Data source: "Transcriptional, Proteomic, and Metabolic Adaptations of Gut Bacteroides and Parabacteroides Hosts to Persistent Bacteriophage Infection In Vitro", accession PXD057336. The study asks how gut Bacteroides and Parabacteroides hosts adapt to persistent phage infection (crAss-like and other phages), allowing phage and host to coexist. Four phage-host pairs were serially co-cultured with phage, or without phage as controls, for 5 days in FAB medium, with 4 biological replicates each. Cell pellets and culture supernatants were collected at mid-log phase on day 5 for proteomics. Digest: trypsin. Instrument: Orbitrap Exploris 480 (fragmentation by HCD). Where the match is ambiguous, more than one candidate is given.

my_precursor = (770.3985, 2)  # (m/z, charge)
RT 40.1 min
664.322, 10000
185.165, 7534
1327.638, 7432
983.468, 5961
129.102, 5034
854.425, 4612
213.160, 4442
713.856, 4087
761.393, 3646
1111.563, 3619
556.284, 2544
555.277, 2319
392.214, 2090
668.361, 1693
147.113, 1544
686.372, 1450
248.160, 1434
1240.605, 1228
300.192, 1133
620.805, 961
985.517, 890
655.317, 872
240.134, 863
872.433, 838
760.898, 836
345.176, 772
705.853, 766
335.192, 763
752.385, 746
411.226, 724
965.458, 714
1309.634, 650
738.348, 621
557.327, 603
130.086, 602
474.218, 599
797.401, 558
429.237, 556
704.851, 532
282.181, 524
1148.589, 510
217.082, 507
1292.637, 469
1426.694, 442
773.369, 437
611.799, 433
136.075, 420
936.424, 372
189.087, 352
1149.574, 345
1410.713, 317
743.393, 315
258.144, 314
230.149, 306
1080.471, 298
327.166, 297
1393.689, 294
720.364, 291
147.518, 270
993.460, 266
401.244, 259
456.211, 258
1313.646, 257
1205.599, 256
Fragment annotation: 147.113 y1 +K, 248.160 y2 +T, 335.192 y3 +S, 392.214 y4 +G, 555.277 y5 +Y, 668.361 y6 +I, 797.401 y7 +E, 854.425 y8 +G, 983.468 y9 +E, 1111.563 y10 +K, 556.284 y10²⁺, 1240.605 y11 +E, 620.805 y11²⁺, 1327.638 y12 +S, 664.322 y12²⁺, 1426.694 y13 +V, 713.856 y13²⁺, 213.160 b2 +IV, 300.192 b3 +S, 429.237 b4 +E, 557.327 b5 +K, 686.372 b6 +E, 743.393 b7 +G, 872.433 b8 +E, 985.517 b9 +I, 1148.589 b10 +Y, 1205.599 b11 +G, 1292.637 b12 +S, 1393.689 b13 +T, 129.102 y1-H2O, 130.086 y1-NH3, 230.149 y2-H2O, 965.458 y9-H2O, 611.799 y11-H2O²⁺, 1309.634 y12-H2O, 655.317 y12-H2O²⁺, 704.851 y13-H2O²⁺, 282.181 b3-H2O, 411.226 b4-H2O, 185.165 a2, 761.393 precursor-H2O²⁺, 189.087 ST internal, 217.082 SE internal, 240.134 EK-H2O internal, 258.144 EK internal, 327.166 SEK-H2O internal, 345.176 SEK internal, 474.218 SEKE internal, 136.075 imm(Y)
Best match: IVSEKEGEIYGSTK
Confidence: 0.99
Alternatives: none close
Mods: none; Calculated mass: 1538.7828 Da; Mass error: -0.2 ppm; Bonds covered: 13 of 13; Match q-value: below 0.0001; Precursor neutral mass: 1538.782 Da